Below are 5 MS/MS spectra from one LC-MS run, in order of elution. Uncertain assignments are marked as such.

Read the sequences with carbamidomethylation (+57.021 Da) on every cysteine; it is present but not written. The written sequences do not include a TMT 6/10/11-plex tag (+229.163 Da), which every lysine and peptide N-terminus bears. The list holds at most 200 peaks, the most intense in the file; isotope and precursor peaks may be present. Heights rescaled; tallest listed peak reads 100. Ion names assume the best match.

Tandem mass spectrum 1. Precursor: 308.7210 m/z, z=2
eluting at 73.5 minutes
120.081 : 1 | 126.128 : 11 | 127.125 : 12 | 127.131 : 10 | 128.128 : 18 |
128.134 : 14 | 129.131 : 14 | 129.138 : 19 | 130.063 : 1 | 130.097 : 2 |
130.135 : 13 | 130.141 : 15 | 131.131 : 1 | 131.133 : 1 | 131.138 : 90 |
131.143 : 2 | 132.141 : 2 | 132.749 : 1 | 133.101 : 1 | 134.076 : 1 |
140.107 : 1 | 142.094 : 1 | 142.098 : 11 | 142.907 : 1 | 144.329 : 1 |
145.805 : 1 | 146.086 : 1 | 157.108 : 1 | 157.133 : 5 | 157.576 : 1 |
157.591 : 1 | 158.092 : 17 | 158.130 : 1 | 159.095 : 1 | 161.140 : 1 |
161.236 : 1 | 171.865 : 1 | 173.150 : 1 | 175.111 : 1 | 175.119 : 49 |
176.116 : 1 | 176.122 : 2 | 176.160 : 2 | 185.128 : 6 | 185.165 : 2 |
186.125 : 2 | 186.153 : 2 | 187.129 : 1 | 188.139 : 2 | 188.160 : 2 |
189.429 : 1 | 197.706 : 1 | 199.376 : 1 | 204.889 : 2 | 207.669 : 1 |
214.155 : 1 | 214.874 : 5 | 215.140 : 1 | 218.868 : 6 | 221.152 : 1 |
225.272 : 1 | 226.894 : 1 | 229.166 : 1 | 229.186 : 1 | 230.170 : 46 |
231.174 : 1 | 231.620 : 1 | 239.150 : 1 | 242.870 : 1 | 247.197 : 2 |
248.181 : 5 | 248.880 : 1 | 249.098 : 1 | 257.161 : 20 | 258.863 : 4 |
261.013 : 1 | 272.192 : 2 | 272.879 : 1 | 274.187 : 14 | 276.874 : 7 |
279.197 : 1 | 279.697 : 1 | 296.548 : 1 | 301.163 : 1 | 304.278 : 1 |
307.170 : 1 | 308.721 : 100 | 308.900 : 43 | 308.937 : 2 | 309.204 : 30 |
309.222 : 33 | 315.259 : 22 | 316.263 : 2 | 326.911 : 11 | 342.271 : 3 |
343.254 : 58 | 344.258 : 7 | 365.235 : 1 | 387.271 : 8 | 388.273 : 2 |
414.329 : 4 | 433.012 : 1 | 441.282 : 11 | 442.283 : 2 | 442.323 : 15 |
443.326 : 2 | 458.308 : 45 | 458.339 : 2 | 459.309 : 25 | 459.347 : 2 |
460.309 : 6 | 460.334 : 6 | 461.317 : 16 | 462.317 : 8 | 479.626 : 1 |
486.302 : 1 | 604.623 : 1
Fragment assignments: no assignments
Possible sequences: not identified

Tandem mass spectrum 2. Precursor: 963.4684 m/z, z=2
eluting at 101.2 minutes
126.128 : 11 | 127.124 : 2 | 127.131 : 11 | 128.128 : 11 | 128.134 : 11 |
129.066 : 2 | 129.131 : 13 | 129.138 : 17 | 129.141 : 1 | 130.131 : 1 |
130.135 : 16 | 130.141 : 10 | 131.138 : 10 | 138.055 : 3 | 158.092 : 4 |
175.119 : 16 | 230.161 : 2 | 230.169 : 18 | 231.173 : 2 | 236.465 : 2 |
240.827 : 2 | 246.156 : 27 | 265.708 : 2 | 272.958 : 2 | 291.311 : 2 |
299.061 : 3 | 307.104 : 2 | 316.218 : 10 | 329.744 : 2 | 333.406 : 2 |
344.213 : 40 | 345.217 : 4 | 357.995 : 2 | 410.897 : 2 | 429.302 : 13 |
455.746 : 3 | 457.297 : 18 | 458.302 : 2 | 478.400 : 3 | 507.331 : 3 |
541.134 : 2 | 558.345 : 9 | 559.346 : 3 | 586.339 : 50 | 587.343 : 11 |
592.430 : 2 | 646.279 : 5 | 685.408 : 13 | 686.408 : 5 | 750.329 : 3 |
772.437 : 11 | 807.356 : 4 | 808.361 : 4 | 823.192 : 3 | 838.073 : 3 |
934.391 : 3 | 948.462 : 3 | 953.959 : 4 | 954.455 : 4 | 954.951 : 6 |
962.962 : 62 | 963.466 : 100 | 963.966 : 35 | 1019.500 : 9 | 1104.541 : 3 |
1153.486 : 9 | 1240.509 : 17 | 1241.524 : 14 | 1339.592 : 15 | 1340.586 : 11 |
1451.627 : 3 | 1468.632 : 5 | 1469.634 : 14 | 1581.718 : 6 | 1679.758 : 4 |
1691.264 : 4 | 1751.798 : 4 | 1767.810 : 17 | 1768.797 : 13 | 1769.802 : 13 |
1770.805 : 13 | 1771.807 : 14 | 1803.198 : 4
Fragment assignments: no assignments
Possible sequences: no reliable match

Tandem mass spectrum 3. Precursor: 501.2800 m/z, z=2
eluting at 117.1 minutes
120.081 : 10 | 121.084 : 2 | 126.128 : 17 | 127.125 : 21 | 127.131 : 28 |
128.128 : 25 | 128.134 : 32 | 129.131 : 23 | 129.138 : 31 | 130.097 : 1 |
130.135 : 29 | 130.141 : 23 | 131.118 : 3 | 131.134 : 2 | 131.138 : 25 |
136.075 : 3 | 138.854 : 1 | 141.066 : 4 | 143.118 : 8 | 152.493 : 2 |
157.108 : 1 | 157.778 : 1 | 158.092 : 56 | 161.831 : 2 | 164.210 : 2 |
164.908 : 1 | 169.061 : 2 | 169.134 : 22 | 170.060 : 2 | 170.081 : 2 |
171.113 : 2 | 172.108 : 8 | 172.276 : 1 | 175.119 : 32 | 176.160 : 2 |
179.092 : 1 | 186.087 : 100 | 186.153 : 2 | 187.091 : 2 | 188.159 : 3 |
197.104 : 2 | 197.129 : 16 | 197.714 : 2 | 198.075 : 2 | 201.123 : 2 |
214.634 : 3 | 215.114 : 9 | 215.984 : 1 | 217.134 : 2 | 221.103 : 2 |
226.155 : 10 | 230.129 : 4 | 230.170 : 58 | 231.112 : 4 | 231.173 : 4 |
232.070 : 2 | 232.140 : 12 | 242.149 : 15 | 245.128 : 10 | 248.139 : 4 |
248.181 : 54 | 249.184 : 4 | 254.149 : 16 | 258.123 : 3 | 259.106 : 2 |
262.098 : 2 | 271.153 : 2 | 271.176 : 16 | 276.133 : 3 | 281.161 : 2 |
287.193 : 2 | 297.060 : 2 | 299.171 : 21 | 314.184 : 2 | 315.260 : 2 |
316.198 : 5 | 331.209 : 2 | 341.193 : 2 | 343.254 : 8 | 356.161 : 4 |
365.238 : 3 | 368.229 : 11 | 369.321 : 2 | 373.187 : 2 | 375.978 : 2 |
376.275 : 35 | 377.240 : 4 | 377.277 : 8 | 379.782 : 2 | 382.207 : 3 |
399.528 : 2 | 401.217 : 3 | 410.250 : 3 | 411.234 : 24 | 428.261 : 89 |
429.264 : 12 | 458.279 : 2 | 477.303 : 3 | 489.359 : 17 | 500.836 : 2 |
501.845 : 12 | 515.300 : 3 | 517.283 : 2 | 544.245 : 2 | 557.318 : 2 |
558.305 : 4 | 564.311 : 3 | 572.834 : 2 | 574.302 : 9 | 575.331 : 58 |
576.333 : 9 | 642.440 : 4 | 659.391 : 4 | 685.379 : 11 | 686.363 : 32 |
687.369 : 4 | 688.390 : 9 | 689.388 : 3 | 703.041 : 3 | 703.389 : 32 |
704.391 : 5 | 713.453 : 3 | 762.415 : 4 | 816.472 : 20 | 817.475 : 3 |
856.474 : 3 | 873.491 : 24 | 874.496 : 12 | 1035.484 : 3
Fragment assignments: no assignments
Possible sequences: not identified

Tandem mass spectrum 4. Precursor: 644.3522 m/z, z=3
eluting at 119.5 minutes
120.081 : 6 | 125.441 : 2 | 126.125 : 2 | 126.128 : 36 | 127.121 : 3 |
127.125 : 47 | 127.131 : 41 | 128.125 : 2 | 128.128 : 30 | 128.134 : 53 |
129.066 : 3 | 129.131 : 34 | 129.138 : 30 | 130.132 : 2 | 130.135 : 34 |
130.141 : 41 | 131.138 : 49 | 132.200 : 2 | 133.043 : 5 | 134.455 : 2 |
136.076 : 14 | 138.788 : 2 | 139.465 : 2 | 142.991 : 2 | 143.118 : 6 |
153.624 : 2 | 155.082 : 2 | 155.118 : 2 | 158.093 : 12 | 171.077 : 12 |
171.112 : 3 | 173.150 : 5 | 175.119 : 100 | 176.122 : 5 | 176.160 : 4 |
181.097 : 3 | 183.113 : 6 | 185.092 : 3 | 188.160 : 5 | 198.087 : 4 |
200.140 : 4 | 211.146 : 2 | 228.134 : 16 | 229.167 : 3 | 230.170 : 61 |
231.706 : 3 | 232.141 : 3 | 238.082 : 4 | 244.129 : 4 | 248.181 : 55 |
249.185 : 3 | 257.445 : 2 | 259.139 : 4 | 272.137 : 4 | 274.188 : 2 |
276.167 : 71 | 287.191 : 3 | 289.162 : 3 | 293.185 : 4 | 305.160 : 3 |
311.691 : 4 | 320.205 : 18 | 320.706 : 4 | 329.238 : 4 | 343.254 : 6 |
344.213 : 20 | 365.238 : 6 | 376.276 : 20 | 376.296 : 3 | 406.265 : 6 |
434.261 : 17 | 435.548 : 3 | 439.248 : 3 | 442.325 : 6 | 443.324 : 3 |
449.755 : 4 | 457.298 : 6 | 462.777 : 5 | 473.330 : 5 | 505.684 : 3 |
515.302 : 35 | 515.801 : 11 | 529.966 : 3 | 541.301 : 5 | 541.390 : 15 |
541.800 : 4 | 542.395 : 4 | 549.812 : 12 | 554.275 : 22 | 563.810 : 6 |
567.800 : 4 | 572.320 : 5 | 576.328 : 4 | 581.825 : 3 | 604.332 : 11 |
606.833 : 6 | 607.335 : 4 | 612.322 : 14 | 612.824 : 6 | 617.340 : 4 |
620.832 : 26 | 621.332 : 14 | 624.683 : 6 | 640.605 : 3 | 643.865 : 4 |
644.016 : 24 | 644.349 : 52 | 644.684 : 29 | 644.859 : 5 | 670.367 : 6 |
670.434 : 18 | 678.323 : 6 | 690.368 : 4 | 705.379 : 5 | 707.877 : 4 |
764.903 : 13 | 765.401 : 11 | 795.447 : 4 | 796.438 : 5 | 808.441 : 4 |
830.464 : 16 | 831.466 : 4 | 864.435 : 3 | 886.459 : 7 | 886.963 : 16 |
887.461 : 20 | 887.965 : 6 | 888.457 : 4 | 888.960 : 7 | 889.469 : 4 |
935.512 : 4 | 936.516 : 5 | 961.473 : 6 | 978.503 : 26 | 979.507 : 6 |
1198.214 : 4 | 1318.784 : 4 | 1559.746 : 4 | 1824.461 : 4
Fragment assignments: no assignments
Possible sequences: not identified

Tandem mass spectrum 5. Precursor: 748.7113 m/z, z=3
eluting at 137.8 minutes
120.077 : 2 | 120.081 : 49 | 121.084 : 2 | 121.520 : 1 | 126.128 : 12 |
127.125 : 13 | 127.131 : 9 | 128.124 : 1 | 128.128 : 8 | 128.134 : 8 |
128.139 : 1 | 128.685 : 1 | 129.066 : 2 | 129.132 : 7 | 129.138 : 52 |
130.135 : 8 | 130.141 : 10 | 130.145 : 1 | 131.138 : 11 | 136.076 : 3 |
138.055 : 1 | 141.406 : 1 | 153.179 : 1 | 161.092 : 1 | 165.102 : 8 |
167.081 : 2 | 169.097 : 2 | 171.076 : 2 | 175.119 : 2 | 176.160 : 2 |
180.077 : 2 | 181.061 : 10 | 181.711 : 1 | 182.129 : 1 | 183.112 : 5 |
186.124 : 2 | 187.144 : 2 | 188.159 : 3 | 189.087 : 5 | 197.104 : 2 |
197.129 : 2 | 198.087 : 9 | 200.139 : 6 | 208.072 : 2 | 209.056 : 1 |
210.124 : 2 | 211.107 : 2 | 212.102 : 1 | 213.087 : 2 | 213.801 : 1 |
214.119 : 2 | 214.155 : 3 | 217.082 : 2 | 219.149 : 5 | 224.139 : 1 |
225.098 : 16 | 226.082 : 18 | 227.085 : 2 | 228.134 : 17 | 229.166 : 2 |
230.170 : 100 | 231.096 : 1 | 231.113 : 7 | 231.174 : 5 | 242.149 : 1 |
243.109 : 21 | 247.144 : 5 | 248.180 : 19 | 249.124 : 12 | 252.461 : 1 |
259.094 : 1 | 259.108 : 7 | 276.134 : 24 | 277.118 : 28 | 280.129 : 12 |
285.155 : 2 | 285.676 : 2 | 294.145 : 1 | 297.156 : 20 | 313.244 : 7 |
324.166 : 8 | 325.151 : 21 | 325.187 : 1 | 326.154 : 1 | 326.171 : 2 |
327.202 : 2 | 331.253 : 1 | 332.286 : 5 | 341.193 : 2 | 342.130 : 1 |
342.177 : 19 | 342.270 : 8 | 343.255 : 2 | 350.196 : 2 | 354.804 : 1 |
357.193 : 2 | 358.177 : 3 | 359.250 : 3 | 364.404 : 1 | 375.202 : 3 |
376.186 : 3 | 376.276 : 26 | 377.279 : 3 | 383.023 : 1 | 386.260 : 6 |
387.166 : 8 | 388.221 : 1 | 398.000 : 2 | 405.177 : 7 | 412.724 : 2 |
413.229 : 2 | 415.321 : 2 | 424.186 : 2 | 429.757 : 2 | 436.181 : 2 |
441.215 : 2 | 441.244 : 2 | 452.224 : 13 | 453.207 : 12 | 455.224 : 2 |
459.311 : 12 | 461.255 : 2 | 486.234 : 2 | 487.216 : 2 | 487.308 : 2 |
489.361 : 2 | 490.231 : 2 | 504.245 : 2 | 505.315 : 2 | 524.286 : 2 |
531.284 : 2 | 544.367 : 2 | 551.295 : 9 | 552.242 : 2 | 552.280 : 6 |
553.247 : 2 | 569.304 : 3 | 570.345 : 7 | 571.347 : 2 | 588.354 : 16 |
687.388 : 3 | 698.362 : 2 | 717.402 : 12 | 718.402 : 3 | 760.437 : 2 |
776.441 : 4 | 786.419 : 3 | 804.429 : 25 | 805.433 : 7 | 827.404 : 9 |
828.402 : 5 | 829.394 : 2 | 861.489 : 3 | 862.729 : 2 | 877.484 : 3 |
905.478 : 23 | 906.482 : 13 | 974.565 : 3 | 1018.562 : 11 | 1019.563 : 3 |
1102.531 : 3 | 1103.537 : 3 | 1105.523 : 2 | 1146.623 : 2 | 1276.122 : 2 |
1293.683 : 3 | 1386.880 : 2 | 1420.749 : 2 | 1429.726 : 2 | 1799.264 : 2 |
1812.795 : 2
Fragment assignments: no assignments
Possible sequences: not identified

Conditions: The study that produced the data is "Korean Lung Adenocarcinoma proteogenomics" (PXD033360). Sample from Homo sapiens. Conditions of this sample: material: lung tissue; clinical group: never-smoker lung adenocarcinoma without EGFR or ALK alteration; extract: tryptic peptides, high-pH reversed-phase fraction, global proteome; fraction: 3. For digestion, trypsin was used. Setup: Q Exactive, HCD.